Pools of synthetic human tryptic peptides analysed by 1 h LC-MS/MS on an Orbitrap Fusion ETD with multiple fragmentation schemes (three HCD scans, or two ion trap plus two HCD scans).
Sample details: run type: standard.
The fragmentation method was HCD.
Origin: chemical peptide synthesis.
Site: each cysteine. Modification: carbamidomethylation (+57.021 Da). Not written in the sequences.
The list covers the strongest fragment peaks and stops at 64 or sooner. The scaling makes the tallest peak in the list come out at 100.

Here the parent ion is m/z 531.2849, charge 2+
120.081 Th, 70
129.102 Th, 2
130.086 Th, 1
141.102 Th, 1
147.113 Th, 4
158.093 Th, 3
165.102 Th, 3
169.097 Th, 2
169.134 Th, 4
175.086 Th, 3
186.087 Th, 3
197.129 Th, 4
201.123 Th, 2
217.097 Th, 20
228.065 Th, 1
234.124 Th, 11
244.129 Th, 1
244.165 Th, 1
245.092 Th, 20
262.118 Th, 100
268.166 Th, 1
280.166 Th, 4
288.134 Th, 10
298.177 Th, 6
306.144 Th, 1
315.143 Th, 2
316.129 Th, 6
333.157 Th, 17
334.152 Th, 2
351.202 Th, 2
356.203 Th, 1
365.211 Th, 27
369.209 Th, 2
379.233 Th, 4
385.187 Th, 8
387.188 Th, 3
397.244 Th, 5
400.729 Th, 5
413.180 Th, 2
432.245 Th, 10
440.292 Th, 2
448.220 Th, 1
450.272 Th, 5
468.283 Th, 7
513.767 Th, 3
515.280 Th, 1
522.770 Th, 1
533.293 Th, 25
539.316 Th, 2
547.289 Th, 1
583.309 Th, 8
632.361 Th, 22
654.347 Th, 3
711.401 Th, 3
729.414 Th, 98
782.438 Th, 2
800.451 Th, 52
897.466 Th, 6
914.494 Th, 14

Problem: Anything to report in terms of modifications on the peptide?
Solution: No, none to report.

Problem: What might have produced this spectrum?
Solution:
#1 FNAPVTVADK (almost certain, 99%)

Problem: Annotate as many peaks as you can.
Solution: 147.113 is y1 | 432.245 is y4 | 533.293 is y5 | 632.361 is y6 | 729.414 is y7 | 365.211 is y7++ | 800.451 is y8 | 400.729 is y8++ | 914.494 is y9 | 262.118 is b2 | 333.157 is b3 | 129.102 is y1-H2O | 130.086 is y1-NH3 | 244.129 is y2-H2O | 515.280 is y5-H2O | 711.401 is y7-H2O | 356.203 is y7-H2O++ | 782.438 is y8-H2O | 897.466 is y9-NH3 | 245.092 is b2-NH3 | 315.143 is b3-H2O | 316.129 is b3-NH3 | 413.180 is b4-NH3 | 234.124 is a2 | 522.770 is parent-NH3++ | 141.102 is internal-AP-CO | 158.093 is internal-NA-CO | 169.097 is internal-AP | 169.134 is internal-PV-CO | 186.087 is internal-NA | 197.129 is internal-PV | 201.123 is internal-VT | 268.166 is internal-APV | 280.166 is internal-PVT-H2O | 298.177 is internal-PVT | 387.188 is internal-TVAD | 397.244 is internal-PVTV | 468.283 is internal-PVTVA | 583.309 is internal-PVTVAD | 120.081 is imm(F)

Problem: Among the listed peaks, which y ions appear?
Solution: y1, y4, y5, y6, y7, y8 and y9.